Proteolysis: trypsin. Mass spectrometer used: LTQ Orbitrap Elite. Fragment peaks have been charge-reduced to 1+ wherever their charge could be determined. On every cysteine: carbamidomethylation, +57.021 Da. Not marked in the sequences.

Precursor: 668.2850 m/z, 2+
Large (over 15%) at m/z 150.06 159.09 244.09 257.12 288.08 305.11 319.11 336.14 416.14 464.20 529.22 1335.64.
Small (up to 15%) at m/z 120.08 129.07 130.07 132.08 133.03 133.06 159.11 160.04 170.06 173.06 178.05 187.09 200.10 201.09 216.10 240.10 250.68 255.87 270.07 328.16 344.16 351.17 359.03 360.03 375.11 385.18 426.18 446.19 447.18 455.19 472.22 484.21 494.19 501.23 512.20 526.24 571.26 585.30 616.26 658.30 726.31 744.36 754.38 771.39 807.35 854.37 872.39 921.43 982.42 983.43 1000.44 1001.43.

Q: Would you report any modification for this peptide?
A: No.

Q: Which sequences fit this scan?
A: GDDQLSGAQQWM
Assignment confidence: high
Next best: none

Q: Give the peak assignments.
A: {"150.06": "y1", "336.14": "y2", "464.20": "y3", "807.35": "y7", "173.06": "b2", "288.08": "b3", "416.14": "b4", "529.22": "b5", "616.26": "b6", "1000.44": "b10", "446.19": "y3-H2O", "447.18": "y3-NH3", "270.07": "b3-H2O", "512.20": "b5-NH3", "726.31": "b8-H2O", "854.37": "b9-H2O", "982.42": "b10-H2O", "501.23": "a5", "129.07": "internal GA", "200.10": "internal AQ", "216.10": "internal SGA", "244.09": "internal DQ", "257.12": "internal QQ", "328.16": "internal AQQ", "344.16": "internal SGAQ", "385.18": "internal GAQQ", "159.09": "imm(W)", "983.43": "b10-H2O iso1"}

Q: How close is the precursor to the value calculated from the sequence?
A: The theoretical m/z is 668.2853, which gives an error of -0.5 ppm.

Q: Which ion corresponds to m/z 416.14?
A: Assignment for m/z 416.14: b4, i.e. the first 4 residues (GDDQ), charge 1+.